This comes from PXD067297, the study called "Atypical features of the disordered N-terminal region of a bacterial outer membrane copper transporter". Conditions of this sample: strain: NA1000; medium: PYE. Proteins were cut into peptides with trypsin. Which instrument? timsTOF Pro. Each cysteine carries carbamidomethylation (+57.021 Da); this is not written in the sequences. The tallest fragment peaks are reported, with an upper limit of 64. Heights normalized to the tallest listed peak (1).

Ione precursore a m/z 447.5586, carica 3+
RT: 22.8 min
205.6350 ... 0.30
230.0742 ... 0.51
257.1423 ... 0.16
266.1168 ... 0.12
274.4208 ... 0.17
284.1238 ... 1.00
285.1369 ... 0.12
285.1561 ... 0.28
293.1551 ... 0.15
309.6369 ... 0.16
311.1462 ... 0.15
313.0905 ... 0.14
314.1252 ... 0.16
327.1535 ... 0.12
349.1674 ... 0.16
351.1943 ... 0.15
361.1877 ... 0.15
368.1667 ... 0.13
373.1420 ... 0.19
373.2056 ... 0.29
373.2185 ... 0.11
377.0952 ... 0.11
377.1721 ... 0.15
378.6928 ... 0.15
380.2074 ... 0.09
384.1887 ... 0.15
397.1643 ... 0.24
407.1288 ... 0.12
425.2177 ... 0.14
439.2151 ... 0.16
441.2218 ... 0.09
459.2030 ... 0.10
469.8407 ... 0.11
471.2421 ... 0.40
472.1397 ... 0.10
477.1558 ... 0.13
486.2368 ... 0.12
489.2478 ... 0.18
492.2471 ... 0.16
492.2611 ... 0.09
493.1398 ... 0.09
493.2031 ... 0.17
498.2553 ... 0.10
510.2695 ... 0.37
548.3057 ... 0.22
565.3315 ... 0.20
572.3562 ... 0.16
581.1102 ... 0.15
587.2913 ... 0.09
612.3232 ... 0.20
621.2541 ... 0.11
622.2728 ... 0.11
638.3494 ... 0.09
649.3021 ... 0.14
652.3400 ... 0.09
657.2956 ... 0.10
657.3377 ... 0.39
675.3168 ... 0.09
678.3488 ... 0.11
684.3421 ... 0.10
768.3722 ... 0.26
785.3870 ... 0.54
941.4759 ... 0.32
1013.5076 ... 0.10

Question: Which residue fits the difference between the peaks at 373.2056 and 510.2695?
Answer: The gap equals 137.0639 and corresponds to histidine (H), which has a residue mass of 137.0589.

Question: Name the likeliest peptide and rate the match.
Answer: DNVAGVQFHPEK [confident]

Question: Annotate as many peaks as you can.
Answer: y6 at 785.3870 | b2 at 230.0742 | y8++ at 471.2421 | y5 at 657.3377 | y4 at 510.2695 | y8 at 941.4759 | y3 at 373.2056 | internal-NVA at 285.1561 | y6-NH3 at 768.3722 | y6-H2O++ at 384.1887 | y9-NH3++ at 498.2553 | b7 at 684.3421 | y4-H2O at 492.2611

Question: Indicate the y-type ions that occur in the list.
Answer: y3, y4, y5, y6 and y8.

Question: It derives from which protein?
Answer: Imidazole glycerol phosphate synthase subunit HisH (hisH, Q9A231), residues 185 to 196.